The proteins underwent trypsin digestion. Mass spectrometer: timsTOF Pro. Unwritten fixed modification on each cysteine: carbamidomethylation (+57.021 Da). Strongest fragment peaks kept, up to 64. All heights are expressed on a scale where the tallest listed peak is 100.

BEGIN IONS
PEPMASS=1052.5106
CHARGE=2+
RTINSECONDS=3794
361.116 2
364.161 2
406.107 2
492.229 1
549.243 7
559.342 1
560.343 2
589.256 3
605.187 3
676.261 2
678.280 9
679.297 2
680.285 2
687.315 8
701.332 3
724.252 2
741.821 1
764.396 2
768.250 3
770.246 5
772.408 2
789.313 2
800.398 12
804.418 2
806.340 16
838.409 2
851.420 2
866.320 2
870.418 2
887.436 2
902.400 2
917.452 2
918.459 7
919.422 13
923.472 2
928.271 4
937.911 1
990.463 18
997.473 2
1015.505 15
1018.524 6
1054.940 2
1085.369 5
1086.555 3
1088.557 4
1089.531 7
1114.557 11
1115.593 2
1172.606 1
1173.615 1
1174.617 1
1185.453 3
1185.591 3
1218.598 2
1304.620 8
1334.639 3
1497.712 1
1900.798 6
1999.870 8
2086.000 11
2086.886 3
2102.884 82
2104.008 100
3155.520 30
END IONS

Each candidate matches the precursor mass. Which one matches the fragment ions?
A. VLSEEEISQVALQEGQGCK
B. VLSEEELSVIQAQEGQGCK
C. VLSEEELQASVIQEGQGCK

The peptide is VLSEEEISQVALQEGQGCK (A). The b and y ion matches total 16 for A, 10 for B and 11 for C.

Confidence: 0.99
Ion assignments: 364.161 y(3), 492.229 y(4), 549.243 y(5), 678.280 y(6), 687.315 b(6), 772.408 a(7), 789.313 y(7)-NH3, 800.398 b(7), 806.340 y(7), 838.409 y(15)++, 887.436 b(8), 902.400 y(8)-NH3, 919.422 y(8), 937.911 y(17)-NH3++, 990.463 y(9), 997.473 b(9)-H2O, 1015.505 b(9), 1086.555 a(10), 1089.531 y(10), 1114.557 b(10), 1185.591 b(11), 1304.620 y(12), 2104.008 precursor